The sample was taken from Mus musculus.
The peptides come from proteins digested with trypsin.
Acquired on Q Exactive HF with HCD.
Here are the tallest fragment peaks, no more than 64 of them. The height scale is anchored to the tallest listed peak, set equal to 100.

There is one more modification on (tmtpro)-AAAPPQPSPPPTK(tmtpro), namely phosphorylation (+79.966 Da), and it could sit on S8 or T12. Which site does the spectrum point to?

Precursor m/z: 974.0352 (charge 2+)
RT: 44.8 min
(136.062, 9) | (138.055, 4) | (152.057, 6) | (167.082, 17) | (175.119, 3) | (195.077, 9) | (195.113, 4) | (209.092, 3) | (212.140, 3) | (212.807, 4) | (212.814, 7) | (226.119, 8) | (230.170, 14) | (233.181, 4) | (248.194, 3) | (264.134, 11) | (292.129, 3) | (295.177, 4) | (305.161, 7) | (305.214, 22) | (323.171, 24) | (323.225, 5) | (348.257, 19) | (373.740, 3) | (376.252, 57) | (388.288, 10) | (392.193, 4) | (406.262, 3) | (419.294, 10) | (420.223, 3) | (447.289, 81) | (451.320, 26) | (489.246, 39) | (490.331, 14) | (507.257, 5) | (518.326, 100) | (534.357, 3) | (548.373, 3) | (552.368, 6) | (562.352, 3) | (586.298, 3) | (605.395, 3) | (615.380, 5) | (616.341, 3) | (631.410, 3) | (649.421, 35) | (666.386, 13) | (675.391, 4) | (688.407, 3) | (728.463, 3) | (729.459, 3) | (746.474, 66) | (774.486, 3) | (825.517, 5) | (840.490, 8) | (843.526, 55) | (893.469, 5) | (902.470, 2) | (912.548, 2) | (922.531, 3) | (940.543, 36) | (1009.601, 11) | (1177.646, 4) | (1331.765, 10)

The site of modification is S8; the peptide is (tmtpro)-AAAPPQPS(ph)PPPTK(tmtpro). The ions y3 at 649.421, y4 at 746.474 and y5 at 843.526 fit S8 and not T12.

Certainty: 0.99
Annotated peaks: internal PP at 195.113, internal PQ at 226.119, tag ion at 305.214, internal PPQ at 323.171, a1 at 348.257, b1 at 376.252, a2 at 419.294, internal PPQP at 420.223, b2 at 447.289, y1 at 451.320, a3 at 490.331, b3 at 518.326, y2-H2O at 534.357, y2 at 552.368, b4 at 615.380, y3-H2O at 631.410, y3 at 649.421, y10-H3PO4^2 at 666.386, y4-H2O at 728.463, y4 at 746.474, y5-H2O at 825.517, b6 at 840.490, y5 at 843.526, y6-H3PO4 at 912.548, y7-H3PO4 at 1009.601, y10-H3PO4 at 1331.765